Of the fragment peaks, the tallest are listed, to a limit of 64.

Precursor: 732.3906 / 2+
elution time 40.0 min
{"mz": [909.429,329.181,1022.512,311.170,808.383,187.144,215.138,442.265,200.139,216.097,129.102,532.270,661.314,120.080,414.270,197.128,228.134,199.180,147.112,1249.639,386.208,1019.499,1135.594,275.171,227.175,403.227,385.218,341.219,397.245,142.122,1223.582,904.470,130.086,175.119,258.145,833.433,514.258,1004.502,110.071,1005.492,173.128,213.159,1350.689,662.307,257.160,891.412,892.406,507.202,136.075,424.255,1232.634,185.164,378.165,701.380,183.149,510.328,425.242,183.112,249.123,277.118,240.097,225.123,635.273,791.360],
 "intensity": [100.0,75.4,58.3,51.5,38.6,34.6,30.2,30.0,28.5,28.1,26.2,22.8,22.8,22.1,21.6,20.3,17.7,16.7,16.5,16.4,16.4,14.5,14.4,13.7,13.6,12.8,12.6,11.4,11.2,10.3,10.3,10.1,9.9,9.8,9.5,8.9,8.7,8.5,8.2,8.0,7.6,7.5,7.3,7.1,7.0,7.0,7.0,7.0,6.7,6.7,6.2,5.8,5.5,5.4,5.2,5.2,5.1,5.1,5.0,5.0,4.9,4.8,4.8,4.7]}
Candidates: {"ITNLLTFEEQQK": "99%"}
Modifications: none | Chemical formula: C65H106N16O22 | Monoisotopic mass: 1462.7668 Da | Mass error: -0.1 ppm | Cleavages seen: 11 of 11 | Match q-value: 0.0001 | Precursor neutral mass: 1462.767 Da | Order not shown by the fragments: none
Interpreted peaks: Imm-F = 120.080; y1-18 = 129.102; y1-17 = 130.086; y1 = 147.112; a2 = 187.144; b2-18 = 197.128; internal LL-28 = 199.180; internal NL-28 = 200.139; b2 = 215.138; internal TN = 216.097; internal LL = 227.175; internal NL = 228.134; internal TF = 249.123; y2-18 = 257.160; y2-17 = 258.145; y2 = 275.171; internal FE = 277.118; b3-18 = 311.170; b3 = 329.181; internal NLL = 341.219; internal TFE = 378.165; y3-18 = 385.218; y3 = 403.227; a4 = 414.270; b4-18 = 424.255; b4-17 = 425.242; b4 = 442.265; y4-18 = 514.258; y4 = 532.270; y5 = 661.314; y6-17 = 791.360; y6 = 808.383; y7-18 = 891.412; y7-17 = 892.406; y7 = 909.429; y8-18 = 1004.502; y8-17 = 1005.492; y8 = 1022.512; y9 = 1135.594; y10 = 1249.639; y11 = 1350.689
Looks chimeric with: ELGFDASEVELTR/2 at m/z 733.36, with y1 = 175.119; y7 = 833.433; y8 = 904.470; y9 = 1019.499; y11 = 1223.582

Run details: enzyme=trypsin. Instrument: Orbitrap Exploris 480 (fragmentation by HCD).